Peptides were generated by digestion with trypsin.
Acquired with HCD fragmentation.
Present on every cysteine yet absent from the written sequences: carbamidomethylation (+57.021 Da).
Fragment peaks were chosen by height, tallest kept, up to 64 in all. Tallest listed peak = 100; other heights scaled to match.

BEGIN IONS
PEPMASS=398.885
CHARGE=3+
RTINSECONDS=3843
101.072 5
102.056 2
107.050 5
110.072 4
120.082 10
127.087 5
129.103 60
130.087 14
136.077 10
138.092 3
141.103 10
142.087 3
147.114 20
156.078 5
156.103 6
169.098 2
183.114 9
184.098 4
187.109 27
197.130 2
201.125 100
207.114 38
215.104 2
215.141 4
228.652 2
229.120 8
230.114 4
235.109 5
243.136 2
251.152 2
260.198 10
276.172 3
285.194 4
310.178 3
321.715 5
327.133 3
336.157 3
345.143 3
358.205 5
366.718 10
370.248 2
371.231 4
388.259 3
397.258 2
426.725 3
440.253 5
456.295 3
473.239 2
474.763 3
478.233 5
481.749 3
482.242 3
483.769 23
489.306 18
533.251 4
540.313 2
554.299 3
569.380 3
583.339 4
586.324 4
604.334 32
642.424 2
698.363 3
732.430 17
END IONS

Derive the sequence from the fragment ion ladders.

The 3+ precursor at m/z 398.885 corresponds to a neutral mass of 1193.633 Da.

y ions, from the C-terminus, starting at water plus a proton (19.018):
y1 147.114: +128.096 = K
y2 260.198: +113.084 = L/I
y3 388.259: +128.061 = Q
y4 489.306: +101.047 = T
y5 604.334: +115.028 = D
y6 732.430: +128.096 = K
From the last y ion up to MH+: 462.21 = a stretch of undetermined residues

Sequence with mass gaps: {462.21}KDTQLK. L = Leu or Ile.

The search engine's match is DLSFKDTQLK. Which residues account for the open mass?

462.21: DLSF, 462.211 by calculation
The peptide's calculated mass is 1193.629 Da.

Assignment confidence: 0.99
Fragment matches:
- imm. Q, 101.072
- imm. F, 120.082
- y1-H2O, 129.103
- y1-NH3, 130.087
- y1, 147.114
- a2, 201.125
- internal SF-CO, 207.114
- b2, 229.120
- internal TQ, 230.114
- internal SF, 235.109
- y2, 260.198
- internal FK, 276.172
- internal DTQ-H2O, 327.133
- internal DTQ, 345.143
- y6-NH3++, 358.205
- y6++, 366.718
- y3-H2O, 370.248
- y3-NH3, 371.231
- y3, 388.259
- y7++, 440.253
- internal KDTQ, 473.239
- y8-H2O++, 474.763
- internal SFKD, 478.233
- y8++, 483.769
- y4, 489.306
- y9++, 540.313
- y5-H2O, 586.324
- y5, 604.334
- y6, 732.430